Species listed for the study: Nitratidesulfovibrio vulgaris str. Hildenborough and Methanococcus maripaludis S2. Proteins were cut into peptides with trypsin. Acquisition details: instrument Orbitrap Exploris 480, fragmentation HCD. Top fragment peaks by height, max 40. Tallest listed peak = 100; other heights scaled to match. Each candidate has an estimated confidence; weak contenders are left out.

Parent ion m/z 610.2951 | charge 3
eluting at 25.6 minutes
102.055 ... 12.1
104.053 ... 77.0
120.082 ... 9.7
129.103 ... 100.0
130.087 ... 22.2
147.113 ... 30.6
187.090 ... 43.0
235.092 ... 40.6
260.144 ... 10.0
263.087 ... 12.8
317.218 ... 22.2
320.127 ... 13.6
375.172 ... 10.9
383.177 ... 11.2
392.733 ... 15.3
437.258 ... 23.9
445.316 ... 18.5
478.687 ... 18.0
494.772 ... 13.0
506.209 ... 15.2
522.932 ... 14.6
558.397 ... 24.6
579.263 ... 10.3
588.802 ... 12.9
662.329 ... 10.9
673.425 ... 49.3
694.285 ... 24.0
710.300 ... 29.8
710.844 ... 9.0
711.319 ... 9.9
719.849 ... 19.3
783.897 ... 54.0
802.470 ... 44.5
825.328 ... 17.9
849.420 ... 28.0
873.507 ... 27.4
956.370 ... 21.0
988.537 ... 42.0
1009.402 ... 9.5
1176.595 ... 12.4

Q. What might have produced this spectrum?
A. MMKDFGMDAEDLKAVK (99%)

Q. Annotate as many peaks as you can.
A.
ion	m/z
y1	147.113
y3	317.218
y4	445.316
y5	558.397
y6	673.425
y7	802.470
y8	873.507
y8^2	437.258
y9	988.537
y9^2	494.772
y11	1176.595
y11^2	588.802
y12^2	662.329
y13^2	719.849
y14^2	783.897
y14^3	522.932
y15^2	849.420
b2	263.087
b4	506.209
b6	710.300
b8	956.370
b8^2	478.687
y1-18	129.103
y1-17	130.087
y7-18^2	392.733
y13-18^2	710.844
b3-18^2	187.090
b9-18	1009.402
a2	235.092
MK internal	260.144
DFG internal	320.127
MKD internal	375.172
imm. E	102.055
imm. M	104.053
imm. F	120.082